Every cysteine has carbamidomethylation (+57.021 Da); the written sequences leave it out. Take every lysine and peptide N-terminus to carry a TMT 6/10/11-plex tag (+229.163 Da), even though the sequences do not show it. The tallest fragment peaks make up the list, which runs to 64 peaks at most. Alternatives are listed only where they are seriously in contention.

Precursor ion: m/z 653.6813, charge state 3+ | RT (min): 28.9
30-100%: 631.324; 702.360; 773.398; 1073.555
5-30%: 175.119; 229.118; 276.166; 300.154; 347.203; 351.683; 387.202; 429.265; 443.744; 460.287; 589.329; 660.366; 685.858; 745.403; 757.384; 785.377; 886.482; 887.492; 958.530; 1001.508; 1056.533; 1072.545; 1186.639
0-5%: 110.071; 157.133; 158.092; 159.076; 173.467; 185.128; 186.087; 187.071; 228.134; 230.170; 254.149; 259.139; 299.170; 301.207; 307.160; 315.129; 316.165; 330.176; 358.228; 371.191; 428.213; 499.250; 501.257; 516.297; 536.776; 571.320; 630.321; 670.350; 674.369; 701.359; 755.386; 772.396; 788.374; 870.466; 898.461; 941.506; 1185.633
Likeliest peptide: AGASDAALDALNAELATR - 99%
Modifications: only the fixed ones | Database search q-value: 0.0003 | Protein: Putative tRNA-binding protein (CTHT_0035530, G0S6Y9)
Annotation: y1 (175.119) | y2 (276.166) | y3 (347.203) | y4 (460.287) | y5 (589.329) | y6 (660.366) | y8 (887.492) | y9 (958.530) | y10 (1073.555) | y11 (1186.639) | b1 (301.207) | b2 (358.228) | b3 (429.265) | b4 (516.297) | b5 (631.324) | b6 (702.360) | b7 (773.398) | b8 (886.482) | b9 (1001.508) | b10 (1072.545) | b11 (1185.633) | y1-NH3 (158.092) | y2-NH3 (259.139) | y3-NH3 (330.176) | y5-H2O (571.320) | y7-NH3 (757.384) | y8-NH3 (870.466) | y9-NH3 (941.506) | y10-NH3 (1056.533) | b7-H2O (755.386) | a6 (674.369) | a7 (745.403) | internal AL-CO (157.133) | internal AS (159.076) | internal AL (185.128) | internal NA (186.087) | internal DA (187.071) | internal LN (228.134) | internal LD (229.118) | internal ALN (299.170) | internal ALD (300.154) | internal NAE (315.129) | internal DAAL (371.191) | internal LNAE (428.213) | tag ion (230.170)

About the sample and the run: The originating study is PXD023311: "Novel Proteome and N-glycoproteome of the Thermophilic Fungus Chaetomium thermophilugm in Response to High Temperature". In terms of species, the sample is from Thermochaetoides thermophila. Experimental condition: strain: CGMCC 3.17990; material: mycelium; medium: CCM medium; time: 3 days growth; temperature: 30, 50 and 55 °C mixed in one TMT set; fraction: 12. Digestion was done with trypsin. Instrument = Q Exactive Plus; fragmentation = HCD.